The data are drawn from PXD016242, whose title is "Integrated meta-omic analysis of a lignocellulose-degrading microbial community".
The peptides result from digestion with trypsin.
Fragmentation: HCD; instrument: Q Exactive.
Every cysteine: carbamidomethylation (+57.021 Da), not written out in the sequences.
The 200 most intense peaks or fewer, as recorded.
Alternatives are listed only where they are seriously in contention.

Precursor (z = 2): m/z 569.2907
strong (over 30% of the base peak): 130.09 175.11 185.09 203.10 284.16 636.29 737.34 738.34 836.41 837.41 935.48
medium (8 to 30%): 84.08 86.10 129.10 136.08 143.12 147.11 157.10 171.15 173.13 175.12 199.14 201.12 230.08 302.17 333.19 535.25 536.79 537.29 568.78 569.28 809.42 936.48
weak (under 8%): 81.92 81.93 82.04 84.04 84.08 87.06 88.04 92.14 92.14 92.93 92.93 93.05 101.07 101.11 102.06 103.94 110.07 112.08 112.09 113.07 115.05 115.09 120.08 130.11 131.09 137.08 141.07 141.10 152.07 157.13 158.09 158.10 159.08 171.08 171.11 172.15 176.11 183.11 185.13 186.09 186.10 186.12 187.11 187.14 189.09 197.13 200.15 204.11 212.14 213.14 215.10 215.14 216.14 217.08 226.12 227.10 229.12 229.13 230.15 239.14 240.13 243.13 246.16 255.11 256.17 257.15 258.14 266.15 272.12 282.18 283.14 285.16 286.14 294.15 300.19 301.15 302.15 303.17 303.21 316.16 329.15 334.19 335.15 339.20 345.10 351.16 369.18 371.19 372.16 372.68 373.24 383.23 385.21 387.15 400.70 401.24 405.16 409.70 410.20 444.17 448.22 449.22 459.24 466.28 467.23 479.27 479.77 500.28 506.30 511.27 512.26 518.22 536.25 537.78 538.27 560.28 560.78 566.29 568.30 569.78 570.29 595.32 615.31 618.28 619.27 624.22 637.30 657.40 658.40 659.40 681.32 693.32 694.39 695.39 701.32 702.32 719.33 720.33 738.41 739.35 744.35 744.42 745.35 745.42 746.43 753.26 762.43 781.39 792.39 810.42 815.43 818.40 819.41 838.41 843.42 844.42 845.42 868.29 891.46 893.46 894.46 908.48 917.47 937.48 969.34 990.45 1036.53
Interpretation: TTVVTTSDSAR, 99%
Mass error: -0.4 ppm | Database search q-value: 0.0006 | Organism: Acetivibrio thermocellus | Stretches of unproven order: none
Assignments:
| m/z | ion |
|---|---|
| 175.12 | y1 +R |
| 246.16 | y2 +A |
| 333.19 | y3 +S |
| 448.22 | y4 +D |
| 535.25 | y5 +S |
| 636.29 | y6 +T |
| 737.34 | y7 +T |
| 369.18 | y7^2+ |
| 836.41 | y8 +V |
| 935.48 | y9 +V |
| 1036.53 | y10 +T |
| 203.10 | b2 +TT |
| 302.17 | b3 +V |
| 401.24 | b4 +V |
| 158.09 | y1-17 |
| 229.13 | y2-17 |
| 316.16 | y3-17 |
| 518.22 | y5-17 |
| 618.28 | y6-18 |
| 619.27 | y6-17 |
| 719.33 | y7-18 |
| 818.40 | y8-18 |
| 409.70 | y8-18^2+ |
| 917.47 | y9-18 |
| 459.24 | y9-18^2+ |
| 185.09 | b2-18 |
| 284.16 | b3-18 |
| 383.23 | b4-18 |
| 175.11 | a2 |
| 373.24 | a4 |
| 560.28 | prec-18^2+ |
| 560.78 | prec-17^2+ |
| 141.07 | internal SA-18 |
| 159.08 | internal SA |
| 171.08 | internal TS-18 |
| 171.15 | internal VV-28 |
| 173.13 | internal TV-28 |
| 183.11 | internal TV-18 |
| 189.09 | internal TS |
| 199.14 | internal VV |
| 201.12 | internal TV |
| 282.18 | internal TVV-18 |
| 300.19 | internal TVV |
| 405.16 | internal TTSD |
| 88.04 | imm. D |
| 112.09 | imm. R-17 |
| 172.15 | internal VV-28 isotope |
| 176.11 | a2 isotope |
| 186.10 | b2-18 isotope |
| 200.15 | internal VV isotope |
| 204.11 | b2 isotope |
| 285.16 | b3-18 isotope |
| 303.17 | b3 isotope |
| 334.19 | y3 isotope |
| 410.20 | y8-18^2+ isotope |
| 449.22 | y4 isotope |
| 536.25 | y5 isotope |
| 637.30 | y6 isotope |
| 720.33 | y7-18 isotope |
| 738.34 | y7 isotope |
| 739.35 | y7 2nd isotope |
| 819.41 | y8-18 isotope |
| 837.41 | y8 isotope |
| 838.41 | y8 2nd isotope |
| 936.48 | y9 isotope |
| 937.48 | y9 2nd isotope |